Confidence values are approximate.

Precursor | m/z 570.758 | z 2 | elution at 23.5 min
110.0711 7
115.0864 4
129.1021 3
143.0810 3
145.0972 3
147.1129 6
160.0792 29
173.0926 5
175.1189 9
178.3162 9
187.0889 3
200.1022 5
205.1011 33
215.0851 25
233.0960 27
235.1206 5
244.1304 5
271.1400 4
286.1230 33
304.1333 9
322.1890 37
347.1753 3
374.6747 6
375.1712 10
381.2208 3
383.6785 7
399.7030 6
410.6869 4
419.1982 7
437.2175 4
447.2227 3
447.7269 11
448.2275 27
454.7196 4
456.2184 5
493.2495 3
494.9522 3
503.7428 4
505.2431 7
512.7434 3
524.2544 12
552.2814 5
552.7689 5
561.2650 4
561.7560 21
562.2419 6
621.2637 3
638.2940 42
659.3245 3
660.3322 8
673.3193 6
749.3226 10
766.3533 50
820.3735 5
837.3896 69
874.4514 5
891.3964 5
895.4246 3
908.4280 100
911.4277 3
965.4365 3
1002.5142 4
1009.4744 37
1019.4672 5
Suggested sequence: MTAAQNSDFR
How sure: 99%
Alternative assignments: none found
Elemental formula: C46H73N15O17S | Theoretical neutral mass: 1139.5030 Da | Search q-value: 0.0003 | Residues whose order the peaks leave open: none
Explained peaks:
y1+	175.1189
y2+	322.1890
y3+	437.2175
y4+	524.2544
y5+	638.2940
y6+	766.3533
y6++	383.6785
y7+	837.3896
y7++	419.1982
y8+	908.4280
y8++	454.7196
y9+	1009.4744
y9++	505.2431
b2+	233.0960
b3+	304.1333
b4+	375.1712
y5-NH3+	621.2637
y6-NH3+	749.3226
y6-H2O++	374.6747
y7-NH3+	820.3735
y7-NH3++	410.6869
y8-NH3+	891.3964
b2-H2O+	215.0851
b3-H2O+	286.1230
a2+	205.1011
a4+	347.1753
parent-H2O++	561.7560
parent-NH3++	562.2419
int(AA-CO)	115.0864
int(AA)	143.0810
int(TA-CO)	145.0972
int(TA)	173.0926
int(AQ)	200.1022
int(TAA)	244.1304
int(AAQ)	271.1400

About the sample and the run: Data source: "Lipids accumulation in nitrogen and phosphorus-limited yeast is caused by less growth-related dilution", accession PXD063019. Species listed for the study: Yarrowia lipolytica and Rhodotorula toruloides. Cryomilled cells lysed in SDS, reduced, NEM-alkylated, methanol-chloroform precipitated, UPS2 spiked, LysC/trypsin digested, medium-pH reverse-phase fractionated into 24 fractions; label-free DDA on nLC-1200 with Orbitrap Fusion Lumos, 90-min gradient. Sample conditions: strain: IFO0880; material: cells; method: label-free data-dependent acquisition, Orbitrap Fusion Lumos. Proteins were cut into peptides with trypsin. The experiment used HCD for fragmentation.